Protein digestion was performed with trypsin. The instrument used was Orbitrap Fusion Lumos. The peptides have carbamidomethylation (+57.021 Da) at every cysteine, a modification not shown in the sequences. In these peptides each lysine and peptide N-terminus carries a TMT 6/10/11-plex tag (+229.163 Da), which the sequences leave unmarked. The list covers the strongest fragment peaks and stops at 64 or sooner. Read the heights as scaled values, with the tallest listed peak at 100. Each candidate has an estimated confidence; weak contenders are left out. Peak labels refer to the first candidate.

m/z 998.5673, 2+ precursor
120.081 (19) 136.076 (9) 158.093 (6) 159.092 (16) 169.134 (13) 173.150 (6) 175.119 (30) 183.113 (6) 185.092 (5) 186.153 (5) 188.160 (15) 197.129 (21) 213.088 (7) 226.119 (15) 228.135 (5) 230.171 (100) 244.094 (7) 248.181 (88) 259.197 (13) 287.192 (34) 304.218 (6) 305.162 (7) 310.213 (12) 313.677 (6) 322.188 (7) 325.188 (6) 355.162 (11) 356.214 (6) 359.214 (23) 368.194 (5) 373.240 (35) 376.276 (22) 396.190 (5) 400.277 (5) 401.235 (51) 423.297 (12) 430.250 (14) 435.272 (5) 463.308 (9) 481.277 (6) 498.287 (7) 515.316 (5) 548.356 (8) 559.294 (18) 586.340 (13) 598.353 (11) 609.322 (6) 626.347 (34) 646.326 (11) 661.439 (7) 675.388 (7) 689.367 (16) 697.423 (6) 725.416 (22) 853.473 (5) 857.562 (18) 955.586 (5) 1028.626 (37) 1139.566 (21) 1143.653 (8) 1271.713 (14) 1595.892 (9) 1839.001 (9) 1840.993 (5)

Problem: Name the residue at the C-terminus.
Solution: R = arginine.

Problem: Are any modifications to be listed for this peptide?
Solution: Nope.

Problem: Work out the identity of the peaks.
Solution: 175.119 is y1 +R, 322.188 is y2 +F, 435.272 is y3 +L, 548.356 is y4 +L, 661.439 is y5 +I, 857.562 is y7 +PV, 1028.626 is y9 +GN, 1143.653 is y10 +D, 1271.713 is y11 +Q, 1595.892 is y14 +PQV, 287.192 is b1 +G, 401.235 is b2 +N, 498.287 is b3 +P, 626.347 is b4 +Q, 725.416 is b5 +V, 853.473 is b6 +Q, 1139.566 is b9 +DGN, 158.093 is y1-NH3, 305.162 is y2-NH3, 609.322 is b4-NH3, 259.197 is a1, 373.240 is a2, 598.353 is a4, 697.423 is a5, 169.134 is PV-CO internal, 197.129 is PV internal, 226.119 is PQ internal, 228.135 is QV internal, 244.094 is QD internal, 310.213 is PVI internal, 325.188 is PQV internal, 368.194 is GNPV internal, 423.297 is PVIL internal, 120.081 is Imm-F, 230.171 is cleaved tag

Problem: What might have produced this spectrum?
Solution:
1. GNPQVQDGNPVILLFR, confident, 99%

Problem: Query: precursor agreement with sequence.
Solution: The calculated m/z comes out at 998.5625, for an error of +4.8 ppm.

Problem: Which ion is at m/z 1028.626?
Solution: m/z 1028.626 = y9; the last 9 residues (GNPVILLFR), charge 1+.